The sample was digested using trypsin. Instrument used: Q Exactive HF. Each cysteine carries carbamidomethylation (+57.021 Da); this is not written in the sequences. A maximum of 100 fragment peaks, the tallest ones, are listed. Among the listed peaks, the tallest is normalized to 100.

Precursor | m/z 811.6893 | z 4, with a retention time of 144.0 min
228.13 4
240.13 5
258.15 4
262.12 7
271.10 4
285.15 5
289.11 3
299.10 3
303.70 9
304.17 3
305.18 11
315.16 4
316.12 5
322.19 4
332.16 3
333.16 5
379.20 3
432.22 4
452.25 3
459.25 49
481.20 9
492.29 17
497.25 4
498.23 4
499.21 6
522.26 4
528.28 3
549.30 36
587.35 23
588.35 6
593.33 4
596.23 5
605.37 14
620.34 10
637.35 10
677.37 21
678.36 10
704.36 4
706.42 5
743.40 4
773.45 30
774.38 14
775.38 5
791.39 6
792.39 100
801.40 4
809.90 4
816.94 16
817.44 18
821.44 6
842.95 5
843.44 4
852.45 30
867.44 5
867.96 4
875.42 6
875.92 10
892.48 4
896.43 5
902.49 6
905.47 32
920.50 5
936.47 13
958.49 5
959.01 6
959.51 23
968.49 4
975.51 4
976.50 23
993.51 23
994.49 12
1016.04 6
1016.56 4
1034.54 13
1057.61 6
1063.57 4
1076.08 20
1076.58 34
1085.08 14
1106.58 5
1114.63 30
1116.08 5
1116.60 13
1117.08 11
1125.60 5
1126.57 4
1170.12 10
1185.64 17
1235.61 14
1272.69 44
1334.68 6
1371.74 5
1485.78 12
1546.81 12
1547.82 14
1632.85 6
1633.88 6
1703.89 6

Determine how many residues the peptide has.
Residue count: 32.

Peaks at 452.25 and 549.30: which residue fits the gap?
Peak-to-peak difference 97.05; matches proline (P), residue mass 97.05.

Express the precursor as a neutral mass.
Neutral mass = 4 × (m/z − 1.00728) = 3242.728 Da.

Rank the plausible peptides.
1. HALGLLTDDGLEVLVHVGLDTVALN(+0.98)GAPFSAK, 99%

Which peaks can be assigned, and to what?
y3 at 305.18 | y4 at 452.25 | y5 at 549.30 | y6 at 620.34 | y7 at 677.37 | y8 at 792.39 | y9 at 905.47 | y10 at 976.50 | y19^3 at 637.35 | b3 at 322.19 | b4 at 379.20 | b5 at 492.29 | b6 at 605.37 | b7 at 706.42 | b8 at 821.44 | b9 at 936.47 | b10 at 993.51 | b10^2 at 497.25 | b11 at 1106.58 | b12 at 1235.61 | b13 at 1334.68 | b18^2 at 920.50 | b20^2 at 1034.54 | b21^2 at 1085.08 | b23^2 at 1170.12 | y8-18 at 774.38 | y8-17 at 775.38 | y10-18 at 958.49 | b3-18 at 304.17 | b21-18^2 at 1076.08 | b22-18^2 at 1125.60 | internal PFS at 332.16 | b21-18^2 isotope at 1076.58

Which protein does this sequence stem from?
PTS transporter subunit EIIC (IGS65_007030, A0AAX1K1K8), residues 636 to 667 (other genes whose proteins hold it: 1).

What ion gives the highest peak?
m/z 792.39 is due to y8, that is, the last 8 residues (NGAPFSAK), charge 1+.

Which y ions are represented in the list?
y3, y4, y5, y6, y7, y8, y9, y10 and y19.